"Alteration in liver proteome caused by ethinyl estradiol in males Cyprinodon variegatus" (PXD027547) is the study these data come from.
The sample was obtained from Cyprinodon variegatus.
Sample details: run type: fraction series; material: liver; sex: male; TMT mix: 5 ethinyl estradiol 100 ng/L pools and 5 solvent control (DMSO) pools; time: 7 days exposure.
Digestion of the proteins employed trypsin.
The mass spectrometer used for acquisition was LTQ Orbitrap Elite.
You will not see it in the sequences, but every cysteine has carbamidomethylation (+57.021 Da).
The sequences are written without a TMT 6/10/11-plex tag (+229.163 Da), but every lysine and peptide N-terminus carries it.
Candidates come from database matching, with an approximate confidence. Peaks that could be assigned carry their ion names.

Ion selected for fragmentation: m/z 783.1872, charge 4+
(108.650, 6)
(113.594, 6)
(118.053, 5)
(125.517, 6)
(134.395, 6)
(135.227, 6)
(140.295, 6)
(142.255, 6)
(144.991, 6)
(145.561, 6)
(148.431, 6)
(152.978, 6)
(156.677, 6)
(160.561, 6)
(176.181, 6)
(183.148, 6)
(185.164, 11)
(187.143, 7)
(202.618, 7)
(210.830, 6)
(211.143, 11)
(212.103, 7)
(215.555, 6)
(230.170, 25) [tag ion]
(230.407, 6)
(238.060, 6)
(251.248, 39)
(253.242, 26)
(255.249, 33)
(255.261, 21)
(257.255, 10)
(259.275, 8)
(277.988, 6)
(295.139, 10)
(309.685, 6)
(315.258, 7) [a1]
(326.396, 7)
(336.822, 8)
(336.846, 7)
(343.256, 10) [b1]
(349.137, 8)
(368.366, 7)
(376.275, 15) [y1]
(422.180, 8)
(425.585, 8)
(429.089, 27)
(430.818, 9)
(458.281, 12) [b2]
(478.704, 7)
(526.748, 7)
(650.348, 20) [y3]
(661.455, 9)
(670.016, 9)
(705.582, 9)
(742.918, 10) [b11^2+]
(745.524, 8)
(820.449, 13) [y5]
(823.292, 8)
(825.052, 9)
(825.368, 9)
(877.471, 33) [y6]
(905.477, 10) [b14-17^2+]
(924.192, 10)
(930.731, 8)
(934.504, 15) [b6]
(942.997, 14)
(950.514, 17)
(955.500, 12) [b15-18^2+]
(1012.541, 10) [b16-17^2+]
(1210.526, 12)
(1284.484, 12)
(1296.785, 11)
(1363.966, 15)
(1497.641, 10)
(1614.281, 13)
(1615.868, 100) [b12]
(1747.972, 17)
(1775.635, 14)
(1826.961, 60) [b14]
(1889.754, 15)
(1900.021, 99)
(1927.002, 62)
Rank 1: IDFTLDSPRPLMPNTILVGGINCK (confidence 0.90)
Modified residues: only the fixed ones | Error: +2.1 ppm | Intensity explained: 30% | Backbone bonds with an ion: 10 of 23 | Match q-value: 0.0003 | Residues the ladder does not order: F3-D6, S7-L11, P13-N14, T15-V18, G20-I21, N22-C23